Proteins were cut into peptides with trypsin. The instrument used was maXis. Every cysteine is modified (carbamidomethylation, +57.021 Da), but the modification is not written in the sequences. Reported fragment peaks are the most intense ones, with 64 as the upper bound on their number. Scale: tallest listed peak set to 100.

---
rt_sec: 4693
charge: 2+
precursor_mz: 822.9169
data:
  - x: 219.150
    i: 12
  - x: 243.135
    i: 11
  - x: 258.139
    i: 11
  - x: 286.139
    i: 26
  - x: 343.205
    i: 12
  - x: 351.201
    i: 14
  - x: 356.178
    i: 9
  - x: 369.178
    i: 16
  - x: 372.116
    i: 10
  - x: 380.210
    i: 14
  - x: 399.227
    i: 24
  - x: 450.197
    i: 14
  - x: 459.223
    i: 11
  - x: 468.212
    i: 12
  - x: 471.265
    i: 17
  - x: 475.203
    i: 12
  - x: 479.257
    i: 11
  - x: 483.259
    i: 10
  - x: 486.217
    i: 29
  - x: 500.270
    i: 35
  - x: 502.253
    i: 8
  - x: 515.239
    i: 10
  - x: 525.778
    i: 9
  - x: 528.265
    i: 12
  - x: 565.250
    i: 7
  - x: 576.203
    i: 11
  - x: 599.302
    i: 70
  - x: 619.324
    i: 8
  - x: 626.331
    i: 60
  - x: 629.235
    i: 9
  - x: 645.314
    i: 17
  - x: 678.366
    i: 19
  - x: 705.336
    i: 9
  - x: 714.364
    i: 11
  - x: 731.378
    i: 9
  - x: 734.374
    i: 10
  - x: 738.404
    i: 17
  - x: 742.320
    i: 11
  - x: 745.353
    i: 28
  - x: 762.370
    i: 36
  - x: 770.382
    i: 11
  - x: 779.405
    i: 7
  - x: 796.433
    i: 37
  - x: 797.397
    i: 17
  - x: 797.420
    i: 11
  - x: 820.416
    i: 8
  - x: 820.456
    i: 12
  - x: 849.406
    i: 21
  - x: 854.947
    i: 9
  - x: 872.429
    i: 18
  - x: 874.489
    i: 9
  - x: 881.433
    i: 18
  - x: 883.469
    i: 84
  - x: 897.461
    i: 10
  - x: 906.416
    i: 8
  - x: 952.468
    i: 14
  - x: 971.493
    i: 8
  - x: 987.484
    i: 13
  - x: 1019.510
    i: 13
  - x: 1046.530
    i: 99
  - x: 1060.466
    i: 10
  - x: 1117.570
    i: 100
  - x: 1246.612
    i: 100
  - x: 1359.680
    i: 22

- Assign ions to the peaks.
  y10 at 1117.570; y11 at 1246.612; y9 at 1046.530; y8 at 883.469; b6 at 599.302; y5 at 626.331; y7 at 796.433; b7 at 762.370; a5 at 500.270; b7-NH3 at 745.353; b3 at 286.139; b4 at 399.227; y12 at 1359.680; b8 at 849.406; y3 at 351.201; b10 at 1019.510; b5 at 528.265; y4 at 479.257; int. LE at 243.135; a7 at 734.374; b9 at 906.416; y7-NH3 at 779.405

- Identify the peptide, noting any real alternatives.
    N[+0.9840]GILEAYSGIFQGFK [secure]

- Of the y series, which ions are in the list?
  y3, y4, y5, y7, y8, y9, y10, y11 and y12.